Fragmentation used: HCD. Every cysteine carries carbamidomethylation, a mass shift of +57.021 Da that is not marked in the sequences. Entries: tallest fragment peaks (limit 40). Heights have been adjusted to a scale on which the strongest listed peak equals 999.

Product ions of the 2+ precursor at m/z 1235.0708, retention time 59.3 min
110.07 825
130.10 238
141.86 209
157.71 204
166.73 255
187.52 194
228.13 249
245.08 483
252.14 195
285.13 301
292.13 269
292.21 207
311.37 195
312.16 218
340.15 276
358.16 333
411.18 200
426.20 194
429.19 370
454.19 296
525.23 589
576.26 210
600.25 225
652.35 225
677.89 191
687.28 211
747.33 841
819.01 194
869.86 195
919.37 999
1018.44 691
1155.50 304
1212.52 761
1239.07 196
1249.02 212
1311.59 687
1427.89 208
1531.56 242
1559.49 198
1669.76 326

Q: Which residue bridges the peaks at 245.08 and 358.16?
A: Taking the difference yields 113.08, in agreement with leucine or isoleucine (L/I), residue mass 113.08.

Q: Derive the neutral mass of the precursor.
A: The calculation (m/z − 1.00728) × 2 returns 2468.127 Da.

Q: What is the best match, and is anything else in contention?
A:
1) EDLNASGLTGSIVGHVGDGNFHCI (confident)

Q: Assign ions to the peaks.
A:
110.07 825 immonium H
130.10 238 unknown
141.86 209 unknown
157.71 204 unknown
166.73 255 unknown
187.52 194 unknown
228.13 249 internal LN
245.08 483 b2
252.14 195 unknown
285.13 301 internal FH
292.13 269 y2
292.21 207 unknown
311.37 195 unknown
312.16 218 unknown
340.15 276 b3-18
358.16 333 b3
411.18 200 unknown
426.20 194 unknown
429.19 370 y3
454.19 296 b4-18
525.23 589 b5-18
576.26 210 y4
600.25 225 unknown
652.35 225 unknown
677.89 191 unknown
687.28 211 b7
747.33 841 y6
819.01 194 unknown
869.86 195 unknown
919.37 999 y8
1018.44 691 y9
1155.50 304 y10
1212.52 761 y11
1239.07 196 unknown
1249.02 212 unknown
1311.59 687 y12
1427.89 208 unknown
1531.56 242 unknown
1559.49 198 unknown
1669.76 326 y16

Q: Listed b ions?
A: b2, b3 and b7.